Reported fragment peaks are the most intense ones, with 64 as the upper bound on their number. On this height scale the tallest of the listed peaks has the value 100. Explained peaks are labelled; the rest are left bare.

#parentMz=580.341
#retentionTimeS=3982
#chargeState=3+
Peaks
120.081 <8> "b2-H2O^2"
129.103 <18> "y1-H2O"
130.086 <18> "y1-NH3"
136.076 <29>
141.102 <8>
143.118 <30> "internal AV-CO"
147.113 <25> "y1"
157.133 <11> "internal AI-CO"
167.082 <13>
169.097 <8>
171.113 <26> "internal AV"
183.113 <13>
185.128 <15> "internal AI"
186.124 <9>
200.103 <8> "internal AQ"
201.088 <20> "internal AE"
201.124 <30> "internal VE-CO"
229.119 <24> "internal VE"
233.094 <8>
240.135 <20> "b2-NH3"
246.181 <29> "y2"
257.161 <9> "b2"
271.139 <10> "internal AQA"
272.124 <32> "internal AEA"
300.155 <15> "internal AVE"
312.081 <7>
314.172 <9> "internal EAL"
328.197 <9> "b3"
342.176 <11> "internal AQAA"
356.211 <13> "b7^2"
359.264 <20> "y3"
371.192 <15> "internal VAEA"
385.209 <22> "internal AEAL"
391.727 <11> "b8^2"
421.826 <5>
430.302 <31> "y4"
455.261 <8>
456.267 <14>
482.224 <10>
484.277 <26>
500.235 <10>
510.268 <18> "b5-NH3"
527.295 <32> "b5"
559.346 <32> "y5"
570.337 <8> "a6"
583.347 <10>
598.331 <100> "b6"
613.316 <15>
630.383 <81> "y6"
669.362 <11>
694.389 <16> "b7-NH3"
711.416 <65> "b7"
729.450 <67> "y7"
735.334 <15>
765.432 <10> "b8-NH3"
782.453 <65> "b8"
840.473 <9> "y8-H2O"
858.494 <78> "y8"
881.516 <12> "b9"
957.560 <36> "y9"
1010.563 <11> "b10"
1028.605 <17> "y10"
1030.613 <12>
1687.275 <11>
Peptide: AK[+57.0215]AQAAIAVEVAEALVK
Est. probability: 0.70
Runners-up: another sequence or form (0.30)
Neutral mass: 1738.001 Da

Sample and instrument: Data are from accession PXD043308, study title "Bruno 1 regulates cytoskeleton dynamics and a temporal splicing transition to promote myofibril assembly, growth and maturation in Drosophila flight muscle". The sample analysed here came from Drosophila melanogaster. Recorded for this sample: material: flight muscle. Digestion: trypsin. MS/MS on Q Exactive HF, fragmentation by HCD.